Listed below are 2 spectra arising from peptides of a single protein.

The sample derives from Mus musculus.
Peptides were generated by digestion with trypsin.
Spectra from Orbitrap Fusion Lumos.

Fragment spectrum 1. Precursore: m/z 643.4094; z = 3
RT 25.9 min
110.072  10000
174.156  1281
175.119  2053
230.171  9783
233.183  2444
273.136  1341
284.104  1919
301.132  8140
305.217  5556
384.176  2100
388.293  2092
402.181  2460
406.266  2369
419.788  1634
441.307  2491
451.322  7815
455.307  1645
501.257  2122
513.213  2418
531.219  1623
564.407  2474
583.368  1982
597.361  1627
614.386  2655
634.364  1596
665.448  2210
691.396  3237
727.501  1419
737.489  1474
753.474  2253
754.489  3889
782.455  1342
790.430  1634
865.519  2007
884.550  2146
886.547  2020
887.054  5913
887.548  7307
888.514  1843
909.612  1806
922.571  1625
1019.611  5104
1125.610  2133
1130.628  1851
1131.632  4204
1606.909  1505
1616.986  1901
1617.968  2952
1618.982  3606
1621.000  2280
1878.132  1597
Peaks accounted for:
451.322,y1 +K(+304.21)
564.407,y2 +L
665.448,y3 +T
1019.611,y7
406.266,b1 +(+304.21)-T
419.788,b2^2+ +K(+304.21)
909.612,b3 +A
455.307,b3^2+
305.217,whole tag
Best candidate: (+304.21)-TK(+304.21)APGEATLK(+304.21)
Match probability: 99%
Alternatives: -

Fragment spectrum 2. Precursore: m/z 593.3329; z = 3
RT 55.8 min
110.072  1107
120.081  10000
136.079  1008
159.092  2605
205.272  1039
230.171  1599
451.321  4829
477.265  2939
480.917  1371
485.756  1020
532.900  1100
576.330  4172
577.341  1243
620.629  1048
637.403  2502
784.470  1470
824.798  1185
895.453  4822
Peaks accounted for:
451.321,y1 +K(+304.21)
637.403,y2 +W
784.470,y3 +F
477.265,b2 +(+304.21)-GD
576.330,b3 +V
895.453,b6 +FGD
120.081,immonium F
159.092,immonium W
Best candidate: (+304.21)-GDVFGDVFWK(+304.21)
Match probability: 99%
Alternatives: -

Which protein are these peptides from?
Voltage-gated delayed rectifier potassium channel KCNH1 (Kcnh1, Q60603).

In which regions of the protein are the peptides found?
GDVFGDVFWK (641-650), TKAPGEATLK (866-875).

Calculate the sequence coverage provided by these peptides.
Coverage = 20/989 residues = 2%.